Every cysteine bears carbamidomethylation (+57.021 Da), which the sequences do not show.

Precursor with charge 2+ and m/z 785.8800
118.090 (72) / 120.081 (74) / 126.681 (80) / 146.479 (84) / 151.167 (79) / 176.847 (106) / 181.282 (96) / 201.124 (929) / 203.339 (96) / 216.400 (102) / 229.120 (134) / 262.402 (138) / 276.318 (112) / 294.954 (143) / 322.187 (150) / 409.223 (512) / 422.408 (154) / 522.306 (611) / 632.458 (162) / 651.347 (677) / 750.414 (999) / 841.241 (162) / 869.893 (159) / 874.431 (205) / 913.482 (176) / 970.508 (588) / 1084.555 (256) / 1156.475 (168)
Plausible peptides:
  DISGNNGYVELSFR (99%)
Modified residues: none | Formula: C68H103N19O24 | Monoisotopic mass: 1569.7423 Da | Intensity explained: 71% | Order not fixed by the main ion series: D1-I2, S3-N5, F13-R14
Ions assigned:
118.090 (72) [none] / 120.081 (74) [imm(F)] / 126.681 (80) [none] / 146.479 (84) [none] / 151.167 (79) [none] / 176.847 (106) [none] / 181.282 (96) [none] / 201.124 (929) [a(2)] / 203.339 (96) [none] / 216.400 (102) [none] / 229.120 (134) [b(2)] / 262.402 (138) [none] / 276.318 (112) [none] / 294.954 (143) [none] / 322.187 (150) [y(2)] / 409.223 (512) [y(3)] / 422.408 (154) [none] / 522.306 (611) [y(4)] / 632.458 (162) [none] / 651.347 (677) [y(5)] / 750.414 (999) [y(6)] / 841.241 (162) [none] / 869.893 (159) [none] / 874.431 (205) [none] / 913.482 (176) [y(7)] / 970.508 (588) [y(8)] / 1084.555 (256) [y(9)] / 1156.475 (168) [none]

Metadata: The sample was obtained from Homo sapiens. Which fragmentation method? HCD.